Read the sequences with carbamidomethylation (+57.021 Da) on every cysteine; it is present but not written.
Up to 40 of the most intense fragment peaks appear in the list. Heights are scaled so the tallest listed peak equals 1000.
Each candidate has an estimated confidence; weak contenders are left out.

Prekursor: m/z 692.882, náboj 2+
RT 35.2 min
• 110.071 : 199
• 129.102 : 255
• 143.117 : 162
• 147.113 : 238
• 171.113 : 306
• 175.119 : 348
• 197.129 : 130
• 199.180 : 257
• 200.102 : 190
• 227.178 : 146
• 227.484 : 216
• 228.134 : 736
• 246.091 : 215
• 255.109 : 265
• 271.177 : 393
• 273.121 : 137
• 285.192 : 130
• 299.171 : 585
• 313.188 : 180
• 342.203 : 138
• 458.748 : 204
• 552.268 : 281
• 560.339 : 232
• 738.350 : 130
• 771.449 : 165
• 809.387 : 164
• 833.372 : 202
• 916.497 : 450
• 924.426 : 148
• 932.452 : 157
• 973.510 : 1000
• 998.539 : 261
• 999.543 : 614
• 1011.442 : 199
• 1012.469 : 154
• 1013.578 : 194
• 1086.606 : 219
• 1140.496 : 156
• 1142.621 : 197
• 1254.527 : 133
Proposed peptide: VAGAIGPCVSLNVK
Assignment confidence: confident
Calculated monoisotopic mass: 1383.7544 Da | Bond coverage: 7 of 13 | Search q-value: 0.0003 | Species: Bos taurus | Observed mass: 1383.749 Da | Residues the ladder does not order: V1-A2, P7-V9, S10-V13
Fragment matches:
mz,ion
129.102,y1-H2O
143.117,a2
147.113,y1
171.113,b2
200.102,internal AGA
228.134,b3
271.177,a4
299.171,b4
313.188,internal AGAI
458.748,y8(2+)
560.339,y5
916.497,y8
973.510,y9
1086.606,y10
Probably co-isolated: MNESDAWFEEK, charge 2, m/z 693.29; its peaks: b2 246.091, y4 552.268, y5 738.350, y6 809.387, y8 1011.442, y10 1254.527

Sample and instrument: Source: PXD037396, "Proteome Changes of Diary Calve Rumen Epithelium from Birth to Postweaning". The biological source of the sample is Bos taurus. Experimental condition: strain: Holstein; material: rumen epithelium. Protease: trypsin. Instrument and fragmentation method: Q Exactive HF, HCD.